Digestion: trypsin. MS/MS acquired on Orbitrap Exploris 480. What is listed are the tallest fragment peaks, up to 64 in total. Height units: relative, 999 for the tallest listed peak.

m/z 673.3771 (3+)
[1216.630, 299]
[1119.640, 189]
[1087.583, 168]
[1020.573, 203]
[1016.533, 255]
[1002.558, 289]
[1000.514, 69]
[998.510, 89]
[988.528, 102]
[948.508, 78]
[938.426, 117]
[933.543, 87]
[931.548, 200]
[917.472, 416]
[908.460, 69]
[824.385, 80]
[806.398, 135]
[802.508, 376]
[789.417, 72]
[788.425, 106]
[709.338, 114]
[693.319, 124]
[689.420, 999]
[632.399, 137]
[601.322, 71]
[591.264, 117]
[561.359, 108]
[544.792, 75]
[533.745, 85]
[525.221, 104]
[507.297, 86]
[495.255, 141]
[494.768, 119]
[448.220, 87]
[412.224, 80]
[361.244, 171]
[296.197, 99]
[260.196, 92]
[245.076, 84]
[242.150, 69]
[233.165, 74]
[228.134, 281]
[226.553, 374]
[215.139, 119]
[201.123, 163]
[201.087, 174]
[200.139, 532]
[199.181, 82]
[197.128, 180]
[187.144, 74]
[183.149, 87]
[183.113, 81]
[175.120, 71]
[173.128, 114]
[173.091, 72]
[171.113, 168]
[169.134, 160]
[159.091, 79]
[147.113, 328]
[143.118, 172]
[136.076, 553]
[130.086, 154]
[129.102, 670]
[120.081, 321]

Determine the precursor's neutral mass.
First m/z − 1.00728, then × 3: 2017.109 Da.

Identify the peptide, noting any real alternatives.
VKGFLQDEVAEIGATVTIK [confident]

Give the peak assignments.
imm(F) (120.081) | y1-H2O+ (129.102) | y1-NH3+ (130.086) | y1+ (147.113) | internal IGA (242.150) | y2+ (260.196) | y3+ (361.244) | y5+ (561.359) | y6+ (632.399) | y7+ (689.420) | b7+ (788.425) | y8+ (802.508) | b8+ (917.472) | y9+ (931.548) | b9+ (1016.533) | b10+ (1087.583) | b11+ (1216.630)

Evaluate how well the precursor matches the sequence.
Taking 673.3771 as the calculated m/z, the error equals 0.0 ppm.